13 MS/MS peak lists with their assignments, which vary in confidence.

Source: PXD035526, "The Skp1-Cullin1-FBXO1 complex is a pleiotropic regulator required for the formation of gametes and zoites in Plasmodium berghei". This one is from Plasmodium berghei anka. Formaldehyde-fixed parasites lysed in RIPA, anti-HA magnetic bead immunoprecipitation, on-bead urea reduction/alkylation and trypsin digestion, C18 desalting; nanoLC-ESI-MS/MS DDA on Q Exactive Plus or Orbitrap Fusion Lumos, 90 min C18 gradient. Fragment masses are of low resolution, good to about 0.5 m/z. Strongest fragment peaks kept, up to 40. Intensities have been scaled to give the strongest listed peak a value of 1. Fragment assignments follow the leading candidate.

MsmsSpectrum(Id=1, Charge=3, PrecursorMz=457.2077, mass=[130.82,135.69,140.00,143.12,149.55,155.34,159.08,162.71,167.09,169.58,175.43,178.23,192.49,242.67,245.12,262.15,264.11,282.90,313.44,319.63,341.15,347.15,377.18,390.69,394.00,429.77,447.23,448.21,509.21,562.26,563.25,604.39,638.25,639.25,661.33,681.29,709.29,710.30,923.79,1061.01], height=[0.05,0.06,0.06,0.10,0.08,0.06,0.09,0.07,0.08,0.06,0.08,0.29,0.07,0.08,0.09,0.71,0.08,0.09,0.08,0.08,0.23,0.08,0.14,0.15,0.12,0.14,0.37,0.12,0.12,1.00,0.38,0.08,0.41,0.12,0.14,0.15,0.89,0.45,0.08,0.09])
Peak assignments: 262.15 is y2 +DK; 175.43 is y3 2+ +S; 377.18 is y9 3+; 245.12 is y2-NH3; 347.15 is y6-H3PO4 2+; 390.69 is y7-H3PO4 2+; 562.26 is b5-H2O; 709.29 is b6-H2O; 563.25 is b5-H2O iso1; 710.30 is b6-H2O iso1
Top candidate: IQNHSFLT(+79.97)SDK
Assignment confidence: 0.35
Could also be: IQNHS(+79.97)FLTSDK (0.30); IQNHSFLTS(+79.97)DK (0.25)
Positional isomers that this scan does not fully resolve.

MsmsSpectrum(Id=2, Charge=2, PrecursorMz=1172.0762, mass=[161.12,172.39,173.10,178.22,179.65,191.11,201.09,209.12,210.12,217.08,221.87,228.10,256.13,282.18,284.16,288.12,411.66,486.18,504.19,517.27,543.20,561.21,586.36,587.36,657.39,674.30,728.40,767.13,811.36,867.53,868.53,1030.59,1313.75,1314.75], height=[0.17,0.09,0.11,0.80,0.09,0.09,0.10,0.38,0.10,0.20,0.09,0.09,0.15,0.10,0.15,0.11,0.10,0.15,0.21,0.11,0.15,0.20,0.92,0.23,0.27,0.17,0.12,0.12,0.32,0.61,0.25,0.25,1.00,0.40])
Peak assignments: nothing assigned
Top candidate: no peptide assigned

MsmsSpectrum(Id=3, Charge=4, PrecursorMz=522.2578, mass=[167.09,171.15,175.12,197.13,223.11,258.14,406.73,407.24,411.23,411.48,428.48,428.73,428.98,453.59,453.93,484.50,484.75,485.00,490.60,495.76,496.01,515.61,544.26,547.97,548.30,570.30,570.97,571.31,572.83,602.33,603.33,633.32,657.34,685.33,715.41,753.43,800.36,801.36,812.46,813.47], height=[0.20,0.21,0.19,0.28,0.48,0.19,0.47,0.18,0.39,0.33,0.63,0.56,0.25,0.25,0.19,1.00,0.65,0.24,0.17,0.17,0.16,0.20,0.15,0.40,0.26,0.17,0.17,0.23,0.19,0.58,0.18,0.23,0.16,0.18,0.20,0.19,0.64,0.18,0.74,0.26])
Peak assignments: nothing assigned
Top candidate: unknown

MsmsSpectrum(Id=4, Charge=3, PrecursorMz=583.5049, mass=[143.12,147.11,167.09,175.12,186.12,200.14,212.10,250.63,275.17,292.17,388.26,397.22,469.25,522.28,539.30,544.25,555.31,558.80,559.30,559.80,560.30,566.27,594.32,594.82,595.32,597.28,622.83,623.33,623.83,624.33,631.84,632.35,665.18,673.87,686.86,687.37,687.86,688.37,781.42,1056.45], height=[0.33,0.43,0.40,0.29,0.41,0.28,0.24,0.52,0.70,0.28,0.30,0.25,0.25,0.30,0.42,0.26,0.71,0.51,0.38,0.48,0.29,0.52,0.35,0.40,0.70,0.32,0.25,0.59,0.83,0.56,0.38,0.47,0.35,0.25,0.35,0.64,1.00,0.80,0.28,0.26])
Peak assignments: nothing assigned
Top candidate: no reliable match

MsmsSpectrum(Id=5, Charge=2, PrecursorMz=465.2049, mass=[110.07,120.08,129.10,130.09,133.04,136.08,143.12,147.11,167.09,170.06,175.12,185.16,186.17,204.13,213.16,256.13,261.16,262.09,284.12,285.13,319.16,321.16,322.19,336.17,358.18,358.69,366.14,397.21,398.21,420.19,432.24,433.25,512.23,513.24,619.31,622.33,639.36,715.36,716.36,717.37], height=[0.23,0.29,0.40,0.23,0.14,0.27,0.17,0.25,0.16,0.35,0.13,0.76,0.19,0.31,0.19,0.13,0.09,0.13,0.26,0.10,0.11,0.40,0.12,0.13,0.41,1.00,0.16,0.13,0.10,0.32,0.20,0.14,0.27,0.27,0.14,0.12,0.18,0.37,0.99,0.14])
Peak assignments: 147.11 is y1 +K; 262.09 is y2 +N(+0.98); 319.16 is y3 +G; 432.24 is y4 +I; 129.10 is y1-H2O; 716.36 is y7-H3PO4; 358.69 is y7-H3PO4 2+; 185.16 is b2-H3PO4; 513.24 is b5-H3PO4; 717.37 is y7-H3PO4 iso1
Top candidate: N(+0.98)S(+79.97)KSIGN(+0.98)K
Assignment confidence: 0.60
Could also be: N(+0.98)SKS(+79.97)IGN(+0.98)K (0.35)
Positional isomers that this scan does not fully resolve.

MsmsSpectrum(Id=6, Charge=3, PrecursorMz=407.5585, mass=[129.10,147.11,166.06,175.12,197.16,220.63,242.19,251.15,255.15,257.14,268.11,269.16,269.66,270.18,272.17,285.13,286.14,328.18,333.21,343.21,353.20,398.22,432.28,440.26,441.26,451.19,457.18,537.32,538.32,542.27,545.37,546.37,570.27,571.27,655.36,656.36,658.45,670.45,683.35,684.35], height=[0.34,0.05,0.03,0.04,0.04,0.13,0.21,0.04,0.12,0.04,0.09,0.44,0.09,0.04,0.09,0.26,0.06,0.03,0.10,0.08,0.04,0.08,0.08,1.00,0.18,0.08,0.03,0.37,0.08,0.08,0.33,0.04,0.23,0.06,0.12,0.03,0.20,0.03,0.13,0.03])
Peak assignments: 147.11 is y1 +K; 440.26 is b4; 285.13 is b5 2+ +K; 333.21 is b6 2+ +P; 129.10 is y1-H2O; 242.19 is y2-H2O; 343.21 is y3-H3PO4; 683.35 is y6-H3PO4; 545.37 is y9-H2O 2+; 684.35 is y6-H3PO4 iso1
Top candidate: ILNVKPN(+0.98)T(+79.97)IK
Assignment confidence: 0.75
Could also be: ILN(+0.98)VKPNT(+79.97)IK (0.20)
Positional isomers that this scan does not fully resolve.

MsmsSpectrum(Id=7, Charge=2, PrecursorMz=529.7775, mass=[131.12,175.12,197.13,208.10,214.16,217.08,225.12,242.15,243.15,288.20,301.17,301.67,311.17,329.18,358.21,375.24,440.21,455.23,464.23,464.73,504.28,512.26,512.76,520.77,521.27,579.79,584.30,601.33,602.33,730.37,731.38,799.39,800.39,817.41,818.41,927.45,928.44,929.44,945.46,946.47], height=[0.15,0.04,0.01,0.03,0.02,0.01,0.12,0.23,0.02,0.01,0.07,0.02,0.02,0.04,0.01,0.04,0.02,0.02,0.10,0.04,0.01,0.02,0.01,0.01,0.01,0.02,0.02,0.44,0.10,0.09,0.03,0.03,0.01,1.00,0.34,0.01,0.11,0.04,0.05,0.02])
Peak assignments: 175.12 is y1 +R; 288.20 is y2 +L; 817.41 is y6; 945.46 is y7 +K; 242.15 is b2 +IK; 584.30 is y4-H2O; 799.39 is y6-H2O; 927.45 is y7-H2O; 928.44 is y7-NH3; 464.23 is y7-H2O 2+; 225.12 is b2-NH3; 440.21 is b4-NH3; 214.16 is a2; 818.41 is y6 iso1; 929.44 is y7-NH3 iso1; 946.47 is y7 iso1
Top candidate: IKTNY(+79.97)ALR
Assignment confidence: 0.99
Order taken from the database: T3-A6

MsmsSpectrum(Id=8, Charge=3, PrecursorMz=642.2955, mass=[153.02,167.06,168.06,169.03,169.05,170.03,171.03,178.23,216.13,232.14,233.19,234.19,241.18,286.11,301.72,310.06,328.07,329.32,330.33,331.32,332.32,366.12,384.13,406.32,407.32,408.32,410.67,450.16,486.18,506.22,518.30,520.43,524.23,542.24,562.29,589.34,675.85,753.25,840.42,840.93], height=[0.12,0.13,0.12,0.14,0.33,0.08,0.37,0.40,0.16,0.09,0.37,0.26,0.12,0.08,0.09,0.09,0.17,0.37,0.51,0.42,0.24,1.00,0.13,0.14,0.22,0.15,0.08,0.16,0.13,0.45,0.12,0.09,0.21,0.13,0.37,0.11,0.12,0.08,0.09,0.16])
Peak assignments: nothing assigned
Top candidate: no peptide assigned

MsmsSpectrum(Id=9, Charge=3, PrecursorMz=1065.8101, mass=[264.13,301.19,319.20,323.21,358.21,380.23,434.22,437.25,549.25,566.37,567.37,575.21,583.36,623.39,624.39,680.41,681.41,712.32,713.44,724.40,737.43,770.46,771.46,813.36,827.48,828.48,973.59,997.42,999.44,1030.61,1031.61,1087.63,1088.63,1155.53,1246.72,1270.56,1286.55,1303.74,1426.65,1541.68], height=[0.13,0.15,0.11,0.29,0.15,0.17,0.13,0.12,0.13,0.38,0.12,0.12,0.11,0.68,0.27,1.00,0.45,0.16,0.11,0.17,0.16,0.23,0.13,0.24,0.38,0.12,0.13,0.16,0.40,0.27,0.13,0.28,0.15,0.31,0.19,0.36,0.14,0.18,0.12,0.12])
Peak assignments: nothing assigned
Top candidate: no confident match

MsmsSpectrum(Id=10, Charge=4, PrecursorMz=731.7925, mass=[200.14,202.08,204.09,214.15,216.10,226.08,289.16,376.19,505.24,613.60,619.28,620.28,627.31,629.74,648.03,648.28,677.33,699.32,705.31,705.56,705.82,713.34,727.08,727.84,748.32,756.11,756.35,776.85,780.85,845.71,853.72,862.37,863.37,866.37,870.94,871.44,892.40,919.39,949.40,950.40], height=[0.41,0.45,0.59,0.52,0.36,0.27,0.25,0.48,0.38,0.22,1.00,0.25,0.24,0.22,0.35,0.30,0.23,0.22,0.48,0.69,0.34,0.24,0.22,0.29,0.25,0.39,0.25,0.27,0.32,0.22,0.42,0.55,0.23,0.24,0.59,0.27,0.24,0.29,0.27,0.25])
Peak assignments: nothing assigned
Top candidate: not identified

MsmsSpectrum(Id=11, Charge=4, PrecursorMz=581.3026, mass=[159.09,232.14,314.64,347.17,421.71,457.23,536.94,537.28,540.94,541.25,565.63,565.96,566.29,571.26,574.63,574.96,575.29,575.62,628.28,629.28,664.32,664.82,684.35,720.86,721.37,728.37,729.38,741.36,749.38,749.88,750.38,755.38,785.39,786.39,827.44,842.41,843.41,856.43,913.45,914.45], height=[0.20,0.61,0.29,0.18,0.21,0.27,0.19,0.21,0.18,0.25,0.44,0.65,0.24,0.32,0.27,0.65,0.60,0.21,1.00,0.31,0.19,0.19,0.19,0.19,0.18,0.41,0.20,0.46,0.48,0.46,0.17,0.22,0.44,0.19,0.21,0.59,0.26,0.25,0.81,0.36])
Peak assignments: nothing assigned
Top candidate: no peptide assigned

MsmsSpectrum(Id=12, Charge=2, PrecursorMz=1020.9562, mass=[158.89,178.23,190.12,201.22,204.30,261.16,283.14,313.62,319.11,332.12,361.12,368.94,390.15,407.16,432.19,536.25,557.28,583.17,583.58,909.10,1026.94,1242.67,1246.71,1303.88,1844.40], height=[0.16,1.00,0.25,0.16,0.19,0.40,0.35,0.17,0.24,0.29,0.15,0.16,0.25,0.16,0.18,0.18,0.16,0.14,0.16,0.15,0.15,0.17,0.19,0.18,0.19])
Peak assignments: nothing assigned
Top candidate: none found

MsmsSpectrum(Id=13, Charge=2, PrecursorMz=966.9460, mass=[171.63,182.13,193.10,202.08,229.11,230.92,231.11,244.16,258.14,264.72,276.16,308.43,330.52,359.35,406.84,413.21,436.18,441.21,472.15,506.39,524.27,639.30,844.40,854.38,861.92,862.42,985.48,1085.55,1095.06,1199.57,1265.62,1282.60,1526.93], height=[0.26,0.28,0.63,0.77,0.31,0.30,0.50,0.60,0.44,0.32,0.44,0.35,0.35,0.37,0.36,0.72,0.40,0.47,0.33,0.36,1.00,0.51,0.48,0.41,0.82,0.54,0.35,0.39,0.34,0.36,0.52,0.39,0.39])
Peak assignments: nothing assigned
Top candidate: no confident match